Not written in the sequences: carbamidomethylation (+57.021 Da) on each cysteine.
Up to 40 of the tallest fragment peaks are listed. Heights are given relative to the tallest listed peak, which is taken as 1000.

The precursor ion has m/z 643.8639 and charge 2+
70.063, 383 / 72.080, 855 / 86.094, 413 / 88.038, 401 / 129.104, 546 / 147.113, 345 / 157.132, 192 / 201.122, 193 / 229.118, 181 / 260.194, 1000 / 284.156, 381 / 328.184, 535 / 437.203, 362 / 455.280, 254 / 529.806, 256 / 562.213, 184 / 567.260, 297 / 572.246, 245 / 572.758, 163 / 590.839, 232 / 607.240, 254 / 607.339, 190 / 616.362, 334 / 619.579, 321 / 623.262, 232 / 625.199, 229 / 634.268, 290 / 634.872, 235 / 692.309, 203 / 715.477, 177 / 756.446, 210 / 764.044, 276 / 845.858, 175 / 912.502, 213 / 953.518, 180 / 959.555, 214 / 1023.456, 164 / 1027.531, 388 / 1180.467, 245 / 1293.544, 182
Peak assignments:
147.11	y1+ +K
260.19	y2+ +L
715.48	y6+
959.56	y8+ +ED
529.81	y9++ +V
229.12	b2+ +(fo)-SI
328.18	b3+ +V
572.25	b5+ +ED
912.50	b8+ +LKV
1027.53	b9+ +D
129.10	y1-H2O+
88.04	a1+
201.12	a2+
72.08	imm V
86.09	imm L/I
Match: (fo)-SIVEDLKVDLK
Reliability: 0.60
Competing matches: S(fo)IVEDLKVDLK (0.25)
Same sequence; the site is what is uncertain.
Observed mass: 1285.713 Da

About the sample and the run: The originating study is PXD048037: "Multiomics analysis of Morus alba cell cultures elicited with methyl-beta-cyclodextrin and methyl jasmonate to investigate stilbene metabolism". The analysed material came from Morus alba. The sample: material: suspension culture cells; extract: total protein, phenol extraction, tryptic digest; treatment: control (unelicited); time: 72 h. Digestion of the proteins employed trypsin. Fragmentation by CID; spectra measured on 6550 iFunnel Q-TOF LC/MS.